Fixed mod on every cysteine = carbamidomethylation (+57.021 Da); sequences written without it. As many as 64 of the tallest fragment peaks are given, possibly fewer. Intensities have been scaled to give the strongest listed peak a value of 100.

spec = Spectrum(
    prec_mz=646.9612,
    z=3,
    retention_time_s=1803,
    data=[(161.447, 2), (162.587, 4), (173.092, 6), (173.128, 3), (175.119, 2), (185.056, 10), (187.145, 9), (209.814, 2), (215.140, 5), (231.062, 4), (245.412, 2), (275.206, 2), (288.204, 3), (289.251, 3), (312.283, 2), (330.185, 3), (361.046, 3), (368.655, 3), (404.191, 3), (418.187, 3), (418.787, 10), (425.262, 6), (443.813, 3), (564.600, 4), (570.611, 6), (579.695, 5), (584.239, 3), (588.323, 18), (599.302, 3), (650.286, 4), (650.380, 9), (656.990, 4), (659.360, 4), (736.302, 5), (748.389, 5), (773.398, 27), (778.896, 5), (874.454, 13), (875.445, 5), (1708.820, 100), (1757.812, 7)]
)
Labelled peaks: 175.119 = y1; 231.062 = b2; 288.204 = y2; 330.185 = y5++; 425.262 = y3; 588.323 = y4; 659.360 = y5; 773.398 = y6; 874.454 = y7; 1708.820 = y15
Best hit: DDPGNSHENVTNAYHLR
Confidence: 99%
Alternative assignments: nothing close
Mods: none
Calculated monoisotopic mass: 1937.8616 Da
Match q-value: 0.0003
Measured neutral mass: 1937.862 Da
Order not fixed by the main ion series: P3-V10

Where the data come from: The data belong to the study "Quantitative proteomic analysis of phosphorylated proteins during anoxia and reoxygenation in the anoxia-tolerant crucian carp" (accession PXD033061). The biological source of the sample is Carassius carassius. Sample details: material: brain; extract: phosphopeptides (TiO2 enrichment). The sample was digested using trypsin. The instrument used was Q Exactive.